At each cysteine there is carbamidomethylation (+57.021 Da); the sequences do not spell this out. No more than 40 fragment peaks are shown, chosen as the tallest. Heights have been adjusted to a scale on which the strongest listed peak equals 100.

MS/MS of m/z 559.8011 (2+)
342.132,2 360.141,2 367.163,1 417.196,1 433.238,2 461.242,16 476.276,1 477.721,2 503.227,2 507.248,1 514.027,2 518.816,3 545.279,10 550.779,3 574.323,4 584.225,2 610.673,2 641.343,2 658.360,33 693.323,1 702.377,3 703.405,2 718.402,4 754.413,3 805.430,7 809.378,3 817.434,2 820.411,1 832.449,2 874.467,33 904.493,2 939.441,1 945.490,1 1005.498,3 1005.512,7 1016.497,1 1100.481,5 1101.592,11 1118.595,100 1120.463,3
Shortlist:
* LM[Oxidation]K[Lactyl]LQNQR 0.90
Modified residues: oxidation on M2 and lactylation on K3; Elemental formula: C46H83N15O15S; Calculated mass: 1117.5914 Da; Observed mass: 1117.588 Da
Fragment matches:
342.132,2 [unknown] 360.141,2 [unknown] 367.163,1 [unknown] 417.196,1 [unknown] 433.238,2 [unknown] 461.242,16 [b3] 476.276,1 [unknown] 477.721,2 [unknown] 503.227,2 [unknown] 507.248,1 [unknown] 514.027,2 [unknown] 518.816,3 [unknown] 545.279,10 [y4] 550.779,3 [unknown] 574.323,4 [b4] 584.225,2 [unknown] 610.673,2 [unknown] 641.343,2 [y5-NH3] 658.360,33 [y5] 693.323,1 [unknown] 702.377,3 [b5] 703.405,2 [unknown] 718.402,4 [unknown] 754.413,3 [unknown] 805.430,7 [unknown] 809.378,3 [unknown] 817.434,2 [unknown] 820.411,1 [unknown] 832.449,2 [unknown] 874.467,33 [unknown] 904.493,2 [unknown] 939.441,1 [unknown] 945.490,1 [unknown] 1005.498,3 [unknown] 1005.512,7 [y7] 1016.497,1 [unknown] 1100.481,5 [unknown] 1101.592,11 [unknown] 1118.595,100 [parent] 1120.463,3 [unknown]

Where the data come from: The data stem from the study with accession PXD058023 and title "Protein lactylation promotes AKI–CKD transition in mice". The sample is from Mus musculus. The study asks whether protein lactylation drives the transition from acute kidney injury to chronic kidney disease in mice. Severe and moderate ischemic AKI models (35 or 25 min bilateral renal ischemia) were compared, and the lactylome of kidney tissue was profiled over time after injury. The sample: material: kidney. Digestion enzyme: trypsin. The instrument was timsTOF Pro. Fragment peaks have been charge-reduced to 1+ wherever their charge could be determined.